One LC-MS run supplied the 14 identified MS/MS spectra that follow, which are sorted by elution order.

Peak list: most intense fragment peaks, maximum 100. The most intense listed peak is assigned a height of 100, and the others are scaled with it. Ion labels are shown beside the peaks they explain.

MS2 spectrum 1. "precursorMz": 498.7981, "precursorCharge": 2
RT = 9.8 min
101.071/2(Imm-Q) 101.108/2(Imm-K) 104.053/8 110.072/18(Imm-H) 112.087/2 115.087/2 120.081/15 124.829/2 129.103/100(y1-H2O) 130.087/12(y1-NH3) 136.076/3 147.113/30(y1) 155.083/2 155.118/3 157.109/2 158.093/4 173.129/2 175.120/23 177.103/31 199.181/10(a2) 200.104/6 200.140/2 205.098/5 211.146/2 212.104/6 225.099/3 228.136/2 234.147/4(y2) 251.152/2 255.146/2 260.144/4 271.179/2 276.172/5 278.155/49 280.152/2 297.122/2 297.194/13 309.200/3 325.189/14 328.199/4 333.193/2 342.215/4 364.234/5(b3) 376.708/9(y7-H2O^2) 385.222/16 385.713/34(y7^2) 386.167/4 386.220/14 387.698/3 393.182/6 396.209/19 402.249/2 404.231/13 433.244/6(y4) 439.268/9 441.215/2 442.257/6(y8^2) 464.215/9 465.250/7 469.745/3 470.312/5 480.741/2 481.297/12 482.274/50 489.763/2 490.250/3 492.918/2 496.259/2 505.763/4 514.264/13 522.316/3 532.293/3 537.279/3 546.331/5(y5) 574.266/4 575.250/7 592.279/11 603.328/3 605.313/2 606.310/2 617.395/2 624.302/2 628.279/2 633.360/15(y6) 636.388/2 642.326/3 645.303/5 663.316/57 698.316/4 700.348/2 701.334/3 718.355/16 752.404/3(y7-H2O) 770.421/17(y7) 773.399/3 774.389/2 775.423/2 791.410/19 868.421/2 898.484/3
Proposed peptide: IIHSLAQSK
Reliability: 99%
Other possibilities: none found

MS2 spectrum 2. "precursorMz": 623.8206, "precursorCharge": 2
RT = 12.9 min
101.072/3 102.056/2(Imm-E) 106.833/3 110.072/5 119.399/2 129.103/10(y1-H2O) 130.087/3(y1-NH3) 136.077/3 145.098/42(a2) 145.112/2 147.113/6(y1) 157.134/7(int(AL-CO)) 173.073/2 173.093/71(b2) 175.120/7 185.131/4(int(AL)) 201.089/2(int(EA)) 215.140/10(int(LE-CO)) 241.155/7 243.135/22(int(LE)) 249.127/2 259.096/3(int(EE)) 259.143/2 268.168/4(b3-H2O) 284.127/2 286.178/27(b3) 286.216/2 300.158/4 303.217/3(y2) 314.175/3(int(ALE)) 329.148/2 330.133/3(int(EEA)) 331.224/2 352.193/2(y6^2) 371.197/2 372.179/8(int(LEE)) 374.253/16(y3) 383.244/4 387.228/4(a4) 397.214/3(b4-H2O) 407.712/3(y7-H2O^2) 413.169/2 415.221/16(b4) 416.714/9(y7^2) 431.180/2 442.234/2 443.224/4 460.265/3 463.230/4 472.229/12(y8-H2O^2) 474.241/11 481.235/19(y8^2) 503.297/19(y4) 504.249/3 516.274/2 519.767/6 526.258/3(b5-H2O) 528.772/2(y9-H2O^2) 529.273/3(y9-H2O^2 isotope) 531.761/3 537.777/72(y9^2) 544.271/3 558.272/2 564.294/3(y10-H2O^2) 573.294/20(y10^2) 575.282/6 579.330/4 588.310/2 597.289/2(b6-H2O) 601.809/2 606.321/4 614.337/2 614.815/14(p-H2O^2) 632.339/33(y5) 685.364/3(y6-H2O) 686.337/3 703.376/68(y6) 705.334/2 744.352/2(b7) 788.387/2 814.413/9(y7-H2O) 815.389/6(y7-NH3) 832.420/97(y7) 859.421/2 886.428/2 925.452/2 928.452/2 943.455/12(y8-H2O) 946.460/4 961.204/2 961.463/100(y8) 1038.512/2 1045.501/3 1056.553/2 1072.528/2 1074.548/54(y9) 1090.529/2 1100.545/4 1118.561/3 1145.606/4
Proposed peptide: TALEEAEEARK
Reliability: 99%
Other possibilities: none found

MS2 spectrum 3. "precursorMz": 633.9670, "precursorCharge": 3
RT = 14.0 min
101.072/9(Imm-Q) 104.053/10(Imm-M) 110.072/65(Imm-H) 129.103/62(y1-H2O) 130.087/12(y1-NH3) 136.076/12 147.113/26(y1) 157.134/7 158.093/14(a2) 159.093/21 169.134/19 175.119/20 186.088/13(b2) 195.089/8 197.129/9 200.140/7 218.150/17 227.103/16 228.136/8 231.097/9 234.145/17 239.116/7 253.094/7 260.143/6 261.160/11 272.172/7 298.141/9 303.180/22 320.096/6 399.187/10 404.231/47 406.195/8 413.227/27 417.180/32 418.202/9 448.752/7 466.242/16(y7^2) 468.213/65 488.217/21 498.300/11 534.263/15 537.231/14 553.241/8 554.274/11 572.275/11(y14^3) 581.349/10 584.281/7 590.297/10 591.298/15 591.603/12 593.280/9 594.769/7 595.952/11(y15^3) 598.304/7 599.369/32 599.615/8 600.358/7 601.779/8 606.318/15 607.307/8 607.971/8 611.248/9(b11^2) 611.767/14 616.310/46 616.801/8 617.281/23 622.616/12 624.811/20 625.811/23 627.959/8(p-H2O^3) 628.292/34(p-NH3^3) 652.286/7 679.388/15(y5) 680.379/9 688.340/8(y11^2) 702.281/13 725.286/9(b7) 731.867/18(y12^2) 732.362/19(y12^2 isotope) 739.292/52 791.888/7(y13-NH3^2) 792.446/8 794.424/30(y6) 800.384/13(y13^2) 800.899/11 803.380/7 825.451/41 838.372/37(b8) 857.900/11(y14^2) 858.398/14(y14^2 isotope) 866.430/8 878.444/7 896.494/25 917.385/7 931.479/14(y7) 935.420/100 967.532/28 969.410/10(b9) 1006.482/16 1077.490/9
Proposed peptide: NADHSEALMHDTFQRK
Reliability: 99%
Other possibilities: none found
Likely co-fragmented peptide: KQVAATPEAAPVSDMGDSK (3+, m/z 634.65): 234.145 y2, 406.195 y4, 537.231 y5, 739.292 y7, 825.451 b8, 935.420 y9, 1077.490 y11

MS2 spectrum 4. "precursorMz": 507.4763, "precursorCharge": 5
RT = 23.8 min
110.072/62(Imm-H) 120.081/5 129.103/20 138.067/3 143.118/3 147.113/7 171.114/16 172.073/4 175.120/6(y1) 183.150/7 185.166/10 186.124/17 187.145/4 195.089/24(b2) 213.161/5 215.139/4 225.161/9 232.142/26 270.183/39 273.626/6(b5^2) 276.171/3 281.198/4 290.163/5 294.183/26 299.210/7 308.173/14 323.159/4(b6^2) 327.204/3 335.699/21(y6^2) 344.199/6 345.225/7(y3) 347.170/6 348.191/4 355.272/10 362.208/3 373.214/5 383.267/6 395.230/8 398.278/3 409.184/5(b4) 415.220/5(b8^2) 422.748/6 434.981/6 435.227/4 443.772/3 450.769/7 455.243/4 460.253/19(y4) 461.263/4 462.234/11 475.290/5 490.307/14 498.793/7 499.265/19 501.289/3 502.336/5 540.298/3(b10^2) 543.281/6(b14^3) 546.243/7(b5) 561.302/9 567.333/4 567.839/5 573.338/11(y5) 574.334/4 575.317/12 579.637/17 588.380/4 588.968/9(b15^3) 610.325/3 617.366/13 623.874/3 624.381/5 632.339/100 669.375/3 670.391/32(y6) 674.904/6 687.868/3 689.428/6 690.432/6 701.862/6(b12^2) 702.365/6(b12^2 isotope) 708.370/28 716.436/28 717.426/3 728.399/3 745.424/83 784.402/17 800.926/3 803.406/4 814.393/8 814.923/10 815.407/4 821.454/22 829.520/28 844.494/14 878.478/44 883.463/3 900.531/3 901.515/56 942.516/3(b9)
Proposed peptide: HGVDHVLAIHWHPQHVPLDVAR
Reliability: 99%
Other possibilities: none found
Likely co-fragmented peptide: IGVLGLNGSGK (2+, m/z 507.80): 147.113 y1, 171.114 b2, 270.183 b3, 348.191 y4, 383.267 b4, 462.234 y5, 575.317 y6, 632.339 y7, 745.424 y8, 844.494 y9, 901.515 y10

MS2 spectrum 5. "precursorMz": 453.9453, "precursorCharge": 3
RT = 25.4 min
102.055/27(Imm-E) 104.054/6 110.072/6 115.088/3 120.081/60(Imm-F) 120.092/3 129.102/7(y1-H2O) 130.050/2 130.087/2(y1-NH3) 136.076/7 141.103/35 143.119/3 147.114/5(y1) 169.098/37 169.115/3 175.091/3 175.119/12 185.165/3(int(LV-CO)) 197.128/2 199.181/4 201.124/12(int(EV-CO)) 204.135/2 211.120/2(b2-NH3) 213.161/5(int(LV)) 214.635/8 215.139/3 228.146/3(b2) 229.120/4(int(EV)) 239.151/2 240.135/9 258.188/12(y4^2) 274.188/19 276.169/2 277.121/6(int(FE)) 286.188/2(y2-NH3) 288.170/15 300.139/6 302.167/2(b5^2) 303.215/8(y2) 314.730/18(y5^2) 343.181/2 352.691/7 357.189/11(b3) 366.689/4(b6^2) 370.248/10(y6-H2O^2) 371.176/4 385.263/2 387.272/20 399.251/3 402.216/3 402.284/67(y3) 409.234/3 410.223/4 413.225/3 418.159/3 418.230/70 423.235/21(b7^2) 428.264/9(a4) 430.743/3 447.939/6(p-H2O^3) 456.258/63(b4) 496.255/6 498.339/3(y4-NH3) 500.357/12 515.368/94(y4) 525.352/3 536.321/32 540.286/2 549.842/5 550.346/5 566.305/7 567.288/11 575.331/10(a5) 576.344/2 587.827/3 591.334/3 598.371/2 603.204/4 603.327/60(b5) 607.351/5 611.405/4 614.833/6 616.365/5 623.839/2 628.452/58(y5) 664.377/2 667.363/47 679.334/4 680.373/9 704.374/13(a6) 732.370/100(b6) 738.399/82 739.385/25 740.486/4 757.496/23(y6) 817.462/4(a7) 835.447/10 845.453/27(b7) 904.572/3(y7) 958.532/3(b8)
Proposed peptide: AREVFELLVRK
Reliability: 99%
Other possibilities: none found
Likely co-fragmented peptide: APAMLFTR (2+, m/z 453.75): 169.098 b2, 175.119 y1, 240.135 b3, 276.169 y2, 371.176 b4, 536.321 y4, 667.363 y5, 738.399 y6, 835.447 y7

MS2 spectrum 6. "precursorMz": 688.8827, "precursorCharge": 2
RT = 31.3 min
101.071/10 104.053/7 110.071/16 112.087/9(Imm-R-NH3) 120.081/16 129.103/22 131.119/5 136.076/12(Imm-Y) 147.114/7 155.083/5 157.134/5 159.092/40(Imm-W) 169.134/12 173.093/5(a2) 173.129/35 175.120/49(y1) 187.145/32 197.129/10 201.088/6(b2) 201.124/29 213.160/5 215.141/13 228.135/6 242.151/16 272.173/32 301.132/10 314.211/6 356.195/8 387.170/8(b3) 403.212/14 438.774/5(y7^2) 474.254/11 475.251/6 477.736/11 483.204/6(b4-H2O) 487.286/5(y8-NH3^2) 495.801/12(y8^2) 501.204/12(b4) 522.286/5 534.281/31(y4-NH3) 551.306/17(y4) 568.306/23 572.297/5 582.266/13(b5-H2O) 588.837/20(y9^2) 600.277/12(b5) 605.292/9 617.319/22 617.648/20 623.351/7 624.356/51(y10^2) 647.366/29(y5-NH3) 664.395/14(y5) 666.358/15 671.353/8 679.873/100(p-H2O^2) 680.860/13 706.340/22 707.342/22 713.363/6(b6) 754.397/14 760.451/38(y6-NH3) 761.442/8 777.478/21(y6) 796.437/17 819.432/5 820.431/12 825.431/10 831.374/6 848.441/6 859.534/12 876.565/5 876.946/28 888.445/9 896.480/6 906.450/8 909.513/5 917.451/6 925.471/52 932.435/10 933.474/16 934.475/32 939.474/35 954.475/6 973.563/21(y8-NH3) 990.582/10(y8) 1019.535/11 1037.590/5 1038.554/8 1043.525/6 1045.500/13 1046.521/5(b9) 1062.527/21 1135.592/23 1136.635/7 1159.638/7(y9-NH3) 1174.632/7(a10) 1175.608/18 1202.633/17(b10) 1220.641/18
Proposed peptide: EAWNVLLGYRR
Reliability: 99%
Other possibilities: none found
Likely co-fragmented peptide: TVLQNLTMAPMR (2+, m/z 687.87): 201.124 b2, 314.211 b3, 403.212 y3, 474.254 y4, 605.292 y5, 706.340 y6

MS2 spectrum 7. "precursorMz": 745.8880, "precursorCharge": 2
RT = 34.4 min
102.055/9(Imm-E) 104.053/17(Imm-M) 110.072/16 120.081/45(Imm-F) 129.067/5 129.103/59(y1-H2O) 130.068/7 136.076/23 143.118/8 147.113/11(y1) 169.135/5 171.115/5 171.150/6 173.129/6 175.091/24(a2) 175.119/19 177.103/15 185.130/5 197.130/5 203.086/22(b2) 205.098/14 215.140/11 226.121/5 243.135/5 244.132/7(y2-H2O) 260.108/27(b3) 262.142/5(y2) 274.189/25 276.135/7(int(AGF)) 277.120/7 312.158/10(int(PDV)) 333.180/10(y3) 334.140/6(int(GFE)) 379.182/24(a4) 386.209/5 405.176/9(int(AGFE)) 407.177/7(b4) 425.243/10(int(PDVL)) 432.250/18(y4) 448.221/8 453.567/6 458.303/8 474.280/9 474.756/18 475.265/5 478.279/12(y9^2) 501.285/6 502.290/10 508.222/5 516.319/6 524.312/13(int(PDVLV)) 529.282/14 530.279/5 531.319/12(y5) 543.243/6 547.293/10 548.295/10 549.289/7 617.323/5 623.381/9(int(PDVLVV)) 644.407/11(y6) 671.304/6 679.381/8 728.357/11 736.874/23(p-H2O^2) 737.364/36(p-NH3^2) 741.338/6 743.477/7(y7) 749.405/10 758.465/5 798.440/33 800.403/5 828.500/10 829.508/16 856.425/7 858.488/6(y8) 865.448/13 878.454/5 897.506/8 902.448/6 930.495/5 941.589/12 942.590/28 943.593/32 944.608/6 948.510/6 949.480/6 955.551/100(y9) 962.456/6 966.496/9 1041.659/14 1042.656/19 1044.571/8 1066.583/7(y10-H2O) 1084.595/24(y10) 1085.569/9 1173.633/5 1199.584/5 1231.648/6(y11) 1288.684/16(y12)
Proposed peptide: MAGFEPDVLVVADK
Reliability: 99%
Other possibilities: none found
Likely co-fragmented peptide: FGDKVIANLELLR (2+, m/z 744.44): 175.119 y1, 205.098 b2, 448.221 b4, 547.293 b5, 828.500 y7, 941.589 y8

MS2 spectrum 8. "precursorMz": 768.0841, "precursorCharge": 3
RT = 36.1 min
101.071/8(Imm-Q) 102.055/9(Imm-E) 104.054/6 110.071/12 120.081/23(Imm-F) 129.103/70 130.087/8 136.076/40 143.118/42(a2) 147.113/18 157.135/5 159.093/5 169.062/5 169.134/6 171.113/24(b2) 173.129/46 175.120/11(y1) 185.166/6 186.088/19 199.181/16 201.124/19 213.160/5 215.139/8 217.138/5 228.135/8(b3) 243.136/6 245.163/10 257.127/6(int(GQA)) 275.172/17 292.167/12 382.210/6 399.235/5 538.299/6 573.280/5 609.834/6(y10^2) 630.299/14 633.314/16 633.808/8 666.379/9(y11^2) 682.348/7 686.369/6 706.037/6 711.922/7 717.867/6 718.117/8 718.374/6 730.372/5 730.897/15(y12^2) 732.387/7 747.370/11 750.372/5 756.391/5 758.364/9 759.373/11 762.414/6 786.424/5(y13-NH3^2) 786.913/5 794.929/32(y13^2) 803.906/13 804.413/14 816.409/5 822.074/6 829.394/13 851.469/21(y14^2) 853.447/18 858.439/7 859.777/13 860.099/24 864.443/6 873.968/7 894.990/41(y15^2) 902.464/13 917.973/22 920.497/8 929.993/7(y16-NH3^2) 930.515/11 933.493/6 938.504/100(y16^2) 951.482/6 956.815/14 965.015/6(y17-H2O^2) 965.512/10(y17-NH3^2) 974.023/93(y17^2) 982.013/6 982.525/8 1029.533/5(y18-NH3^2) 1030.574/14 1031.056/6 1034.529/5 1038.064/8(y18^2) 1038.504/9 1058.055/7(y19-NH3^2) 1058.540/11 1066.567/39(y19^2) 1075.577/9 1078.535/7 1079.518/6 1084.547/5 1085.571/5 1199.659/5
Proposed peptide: GLGQASSLQELEEQRIAFLGR
Reliability: 99%
Other possibilities: none found

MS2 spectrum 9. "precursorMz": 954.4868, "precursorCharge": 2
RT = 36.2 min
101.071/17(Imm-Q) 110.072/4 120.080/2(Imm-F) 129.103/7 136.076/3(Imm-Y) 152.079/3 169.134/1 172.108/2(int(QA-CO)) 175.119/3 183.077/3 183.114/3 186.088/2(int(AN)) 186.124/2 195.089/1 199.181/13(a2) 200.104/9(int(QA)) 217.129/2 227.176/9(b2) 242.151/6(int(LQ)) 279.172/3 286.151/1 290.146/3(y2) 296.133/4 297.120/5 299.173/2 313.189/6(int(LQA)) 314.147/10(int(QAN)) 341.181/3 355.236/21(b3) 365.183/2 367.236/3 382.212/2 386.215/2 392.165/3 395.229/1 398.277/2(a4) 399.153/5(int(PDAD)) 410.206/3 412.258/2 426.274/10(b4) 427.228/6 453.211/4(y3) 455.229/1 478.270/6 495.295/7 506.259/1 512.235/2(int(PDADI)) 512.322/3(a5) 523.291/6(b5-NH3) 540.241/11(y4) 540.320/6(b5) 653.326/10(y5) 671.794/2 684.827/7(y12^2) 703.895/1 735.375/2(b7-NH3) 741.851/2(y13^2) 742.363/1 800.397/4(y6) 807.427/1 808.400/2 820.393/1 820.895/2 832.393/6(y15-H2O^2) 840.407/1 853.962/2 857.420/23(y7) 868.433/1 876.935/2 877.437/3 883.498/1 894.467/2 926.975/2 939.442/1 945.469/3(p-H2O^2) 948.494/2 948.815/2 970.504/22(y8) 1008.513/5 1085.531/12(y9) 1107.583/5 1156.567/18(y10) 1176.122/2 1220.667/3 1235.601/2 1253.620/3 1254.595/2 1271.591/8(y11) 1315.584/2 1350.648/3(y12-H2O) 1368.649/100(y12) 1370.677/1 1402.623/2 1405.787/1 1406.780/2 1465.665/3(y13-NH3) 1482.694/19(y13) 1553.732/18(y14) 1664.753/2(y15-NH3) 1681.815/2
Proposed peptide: LLQANPDADIGFLSYRD
Reliability: 99%
Other possibilities: none found

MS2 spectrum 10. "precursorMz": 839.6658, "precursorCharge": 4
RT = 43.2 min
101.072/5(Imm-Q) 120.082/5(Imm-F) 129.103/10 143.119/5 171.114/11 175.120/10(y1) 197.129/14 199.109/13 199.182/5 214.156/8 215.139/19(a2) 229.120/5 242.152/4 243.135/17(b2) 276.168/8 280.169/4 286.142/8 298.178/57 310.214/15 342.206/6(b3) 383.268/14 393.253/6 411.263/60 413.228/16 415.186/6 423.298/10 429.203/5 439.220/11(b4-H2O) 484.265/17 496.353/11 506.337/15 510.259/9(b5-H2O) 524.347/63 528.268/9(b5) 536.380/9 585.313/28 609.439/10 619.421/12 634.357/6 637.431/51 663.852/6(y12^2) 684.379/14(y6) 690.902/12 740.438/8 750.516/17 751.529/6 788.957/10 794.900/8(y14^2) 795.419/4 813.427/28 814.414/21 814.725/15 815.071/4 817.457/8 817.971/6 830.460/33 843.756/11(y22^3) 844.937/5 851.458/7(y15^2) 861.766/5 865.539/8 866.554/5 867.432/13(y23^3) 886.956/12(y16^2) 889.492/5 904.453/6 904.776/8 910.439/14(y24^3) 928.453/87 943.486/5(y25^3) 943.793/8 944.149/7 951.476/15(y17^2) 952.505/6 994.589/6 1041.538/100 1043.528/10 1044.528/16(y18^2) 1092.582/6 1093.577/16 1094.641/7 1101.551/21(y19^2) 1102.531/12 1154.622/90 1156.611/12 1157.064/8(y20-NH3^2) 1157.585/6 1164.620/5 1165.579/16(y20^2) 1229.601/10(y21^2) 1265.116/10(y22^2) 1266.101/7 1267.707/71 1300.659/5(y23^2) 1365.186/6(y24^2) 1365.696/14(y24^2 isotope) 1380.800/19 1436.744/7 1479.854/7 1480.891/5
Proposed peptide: ELVDAVEAAQQNWEALFDKQAEEGGARQPR
Reliability: 99%
Other possibilities: none found
Likely co-fragmented peptide: TPVILLIDEVTAHTR (2+, m/z 839.49): 199.109 b2, 276.168 y2, 298.178 b3, 411.263 b4, 413.228 y3, 484.265 y4, 524.347 b5, 585.313 y5, 637.431 b6, 750.516 b7, 813.427 y7, 865.539 b8, 928.453 y8, 994.589 b9, 1041.538 y9, 1154.622 y10, 1267.707 y11, 1380.800 y12, 1479.854 y13

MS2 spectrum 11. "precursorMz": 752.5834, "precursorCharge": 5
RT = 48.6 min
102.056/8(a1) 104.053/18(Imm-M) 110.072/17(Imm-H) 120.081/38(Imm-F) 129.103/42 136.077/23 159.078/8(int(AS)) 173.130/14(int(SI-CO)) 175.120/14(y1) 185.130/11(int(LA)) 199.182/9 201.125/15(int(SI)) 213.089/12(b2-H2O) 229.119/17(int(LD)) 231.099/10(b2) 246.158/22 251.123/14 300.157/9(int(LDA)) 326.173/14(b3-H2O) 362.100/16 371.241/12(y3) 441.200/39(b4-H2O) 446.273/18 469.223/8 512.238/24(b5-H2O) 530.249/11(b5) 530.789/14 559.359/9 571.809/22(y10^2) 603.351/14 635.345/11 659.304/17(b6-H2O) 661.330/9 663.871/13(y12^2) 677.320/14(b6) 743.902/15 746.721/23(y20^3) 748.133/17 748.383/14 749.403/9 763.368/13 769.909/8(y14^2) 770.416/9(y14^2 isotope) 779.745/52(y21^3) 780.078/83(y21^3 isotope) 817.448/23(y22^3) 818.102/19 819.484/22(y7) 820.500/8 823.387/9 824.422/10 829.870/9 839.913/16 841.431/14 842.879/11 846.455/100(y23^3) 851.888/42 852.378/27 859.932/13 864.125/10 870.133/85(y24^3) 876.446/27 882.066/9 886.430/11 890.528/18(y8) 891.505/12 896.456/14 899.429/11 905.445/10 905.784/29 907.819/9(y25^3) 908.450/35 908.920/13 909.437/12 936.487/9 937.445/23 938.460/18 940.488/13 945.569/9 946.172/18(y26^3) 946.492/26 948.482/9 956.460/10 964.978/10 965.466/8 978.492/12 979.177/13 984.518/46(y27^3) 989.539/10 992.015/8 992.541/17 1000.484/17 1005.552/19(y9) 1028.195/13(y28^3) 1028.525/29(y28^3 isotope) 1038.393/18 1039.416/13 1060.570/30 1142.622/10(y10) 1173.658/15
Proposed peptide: ETLDAFMDDLASIVEQGRQTPDALHDAPLHTPVR
Reliability: 99%
Other possibilities: none found

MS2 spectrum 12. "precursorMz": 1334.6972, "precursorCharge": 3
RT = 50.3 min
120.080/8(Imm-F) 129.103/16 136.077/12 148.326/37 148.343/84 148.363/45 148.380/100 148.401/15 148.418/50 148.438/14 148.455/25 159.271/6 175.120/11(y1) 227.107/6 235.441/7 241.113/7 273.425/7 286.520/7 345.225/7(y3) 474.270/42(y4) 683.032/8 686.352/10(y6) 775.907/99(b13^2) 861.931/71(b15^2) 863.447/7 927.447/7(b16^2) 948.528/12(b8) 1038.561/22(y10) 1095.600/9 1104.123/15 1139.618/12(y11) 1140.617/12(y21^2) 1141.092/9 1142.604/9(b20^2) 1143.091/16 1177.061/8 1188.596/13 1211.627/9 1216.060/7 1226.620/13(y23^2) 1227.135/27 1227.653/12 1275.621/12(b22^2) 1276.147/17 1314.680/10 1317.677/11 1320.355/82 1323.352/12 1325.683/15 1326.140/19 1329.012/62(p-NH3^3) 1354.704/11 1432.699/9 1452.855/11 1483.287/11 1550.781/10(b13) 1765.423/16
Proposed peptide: TFTLSLREPSRFDGDMFGLLHEVLTTPALAPDEVAR
Reliability: 90%
Other possibilities: none found

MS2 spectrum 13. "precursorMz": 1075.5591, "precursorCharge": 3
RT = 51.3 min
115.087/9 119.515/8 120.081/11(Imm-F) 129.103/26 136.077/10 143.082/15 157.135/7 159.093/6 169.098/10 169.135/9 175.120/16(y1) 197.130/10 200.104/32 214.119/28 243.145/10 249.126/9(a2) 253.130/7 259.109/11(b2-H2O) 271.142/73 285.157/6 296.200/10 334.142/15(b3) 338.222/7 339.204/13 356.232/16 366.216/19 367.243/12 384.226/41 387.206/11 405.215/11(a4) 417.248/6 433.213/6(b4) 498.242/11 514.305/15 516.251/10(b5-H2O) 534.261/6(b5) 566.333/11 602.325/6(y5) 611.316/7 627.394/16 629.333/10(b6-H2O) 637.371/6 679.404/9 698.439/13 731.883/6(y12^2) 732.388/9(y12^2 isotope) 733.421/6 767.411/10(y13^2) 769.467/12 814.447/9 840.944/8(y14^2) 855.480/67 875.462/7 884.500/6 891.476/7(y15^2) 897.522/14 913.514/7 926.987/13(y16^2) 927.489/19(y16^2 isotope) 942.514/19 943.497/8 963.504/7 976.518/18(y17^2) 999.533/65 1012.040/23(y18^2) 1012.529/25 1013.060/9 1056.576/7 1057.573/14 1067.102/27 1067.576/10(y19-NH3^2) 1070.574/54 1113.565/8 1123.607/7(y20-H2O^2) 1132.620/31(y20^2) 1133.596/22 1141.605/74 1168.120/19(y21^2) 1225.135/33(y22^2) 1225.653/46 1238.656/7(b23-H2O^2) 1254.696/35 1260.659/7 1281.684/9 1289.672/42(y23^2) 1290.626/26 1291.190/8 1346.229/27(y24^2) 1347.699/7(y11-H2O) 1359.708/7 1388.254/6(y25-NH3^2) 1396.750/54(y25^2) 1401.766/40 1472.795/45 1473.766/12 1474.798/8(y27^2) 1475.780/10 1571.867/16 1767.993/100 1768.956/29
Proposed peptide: EFGVTLENALQAVATFAPMPHRLEQVAER
Reliability: 99%
Other possibilities: none found
Likely co-fragmented peptide: QAAIPVVAFIAAGSPPMILER (2+, m/z 1076.11): 200.104 b2, 271.142 b3, 384.226 b4, 417.248 y3, 855.480 y7, 897.522 b9, 942.514 y8, 999.533 y9, 1070.574 y10, 1254.696 y12, 1401.766 y13, 1571.867 y15, 1767.993 y17

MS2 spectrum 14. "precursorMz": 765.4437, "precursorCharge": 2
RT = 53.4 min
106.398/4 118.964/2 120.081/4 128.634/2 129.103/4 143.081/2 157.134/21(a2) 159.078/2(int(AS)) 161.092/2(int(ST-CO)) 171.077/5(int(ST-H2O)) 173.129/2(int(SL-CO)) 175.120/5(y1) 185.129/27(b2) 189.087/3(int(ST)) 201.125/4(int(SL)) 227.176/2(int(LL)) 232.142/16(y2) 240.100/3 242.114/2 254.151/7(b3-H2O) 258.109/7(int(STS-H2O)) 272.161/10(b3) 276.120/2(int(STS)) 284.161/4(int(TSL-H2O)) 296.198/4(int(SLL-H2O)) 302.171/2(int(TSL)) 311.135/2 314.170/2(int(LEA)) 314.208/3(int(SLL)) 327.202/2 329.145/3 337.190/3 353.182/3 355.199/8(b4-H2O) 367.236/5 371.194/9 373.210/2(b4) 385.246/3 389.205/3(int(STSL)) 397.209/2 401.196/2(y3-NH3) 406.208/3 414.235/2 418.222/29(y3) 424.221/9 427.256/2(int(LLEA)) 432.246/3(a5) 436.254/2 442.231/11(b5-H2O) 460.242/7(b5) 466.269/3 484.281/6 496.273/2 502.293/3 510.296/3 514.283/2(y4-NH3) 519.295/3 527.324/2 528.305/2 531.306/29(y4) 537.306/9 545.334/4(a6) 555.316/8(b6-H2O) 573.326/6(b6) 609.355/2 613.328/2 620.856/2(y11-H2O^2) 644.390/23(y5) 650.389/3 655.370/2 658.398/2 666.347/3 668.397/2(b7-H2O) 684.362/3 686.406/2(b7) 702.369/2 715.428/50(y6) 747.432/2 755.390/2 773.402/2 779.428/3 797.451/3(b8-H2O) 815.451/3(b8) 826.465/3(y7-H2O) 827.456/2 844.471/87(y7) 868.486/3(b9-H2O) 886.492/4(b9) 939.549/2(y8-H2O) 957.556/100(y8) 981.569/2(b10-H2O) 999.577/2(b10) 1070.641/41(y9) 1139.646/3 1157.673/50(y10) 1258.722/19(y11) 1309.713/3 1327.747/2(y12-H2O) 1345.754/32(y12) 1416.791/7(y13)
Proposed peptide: LASTSLLEALLWGR
Reliability: 99%
Other possibilities: none found

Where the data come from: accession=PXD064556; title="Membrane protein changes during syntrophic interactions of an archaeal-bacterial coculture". The study's record names Nitratidesulfovibrio vulgaris str. Hildenborough and Methanococcus maripaludis S2. Enzyme used for proteolysis: trypsin. These are HCD spectra acquired on Orbitrap Exploris 480.